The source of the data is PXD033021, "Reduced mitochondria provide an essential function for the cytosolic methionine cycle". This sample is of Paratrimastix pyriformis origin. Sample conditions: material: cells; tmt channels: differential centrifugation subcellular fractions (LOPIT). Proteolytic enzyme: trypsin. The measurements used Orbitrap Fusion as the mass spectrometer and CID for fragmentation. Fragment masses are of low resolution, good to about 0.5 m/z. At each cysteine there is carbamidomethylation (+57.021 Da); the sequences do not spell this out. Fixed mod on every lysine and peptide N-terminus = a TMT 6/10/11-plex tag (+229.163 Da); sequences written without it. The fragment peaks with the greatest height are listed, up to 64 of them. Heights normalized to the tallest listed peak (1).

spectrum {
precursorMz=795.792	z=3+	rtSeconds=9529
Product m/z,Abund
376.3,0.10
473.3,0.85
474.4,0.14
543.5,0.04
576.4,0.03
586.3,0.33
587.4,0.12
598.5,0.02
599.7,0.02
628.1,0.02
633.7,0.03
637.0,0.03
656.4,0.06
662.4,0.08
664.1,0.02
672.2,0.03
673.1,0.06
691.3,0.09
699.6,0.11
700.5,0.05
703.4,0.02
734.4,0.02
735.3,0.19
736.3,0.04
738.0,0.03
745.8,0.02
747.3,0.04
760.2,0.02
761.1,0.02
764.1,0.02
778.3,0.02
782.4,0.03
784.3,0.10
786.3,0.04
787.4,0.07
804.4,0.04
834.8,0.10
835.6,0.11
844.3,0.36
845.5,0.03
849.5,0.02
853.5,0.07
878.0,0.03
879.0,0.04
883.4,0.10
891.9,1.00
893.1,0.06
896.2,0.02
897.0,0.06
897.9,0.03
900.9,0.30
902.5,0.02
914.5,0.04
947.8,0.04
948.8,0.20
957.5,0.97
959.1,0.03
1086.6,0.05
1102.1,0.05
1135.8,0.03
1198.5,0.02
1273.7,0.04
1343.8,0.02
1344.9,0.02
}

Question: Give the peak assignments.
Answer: y1 (376.3), y2 (473.3), y3 (586.3), y4 (699.6), b3 (543.5), b4 (656.4), b8 (1086.6), b9++ (637.0), b10 (1343.8), b13++ (844.3), b14++ (900.9), b12-H2O++ (784.3), b13-H2O++ (834.8), b14-H2O++ (891.9), b7 or b15++ (957.5), y2 13C (474.4), y3 13C (587.4), y4 13C (700.5), b10 13C (1344.9)

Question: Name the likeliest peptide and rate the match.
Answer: {"LAEIFGPEWAQNTIIPK": "secure"}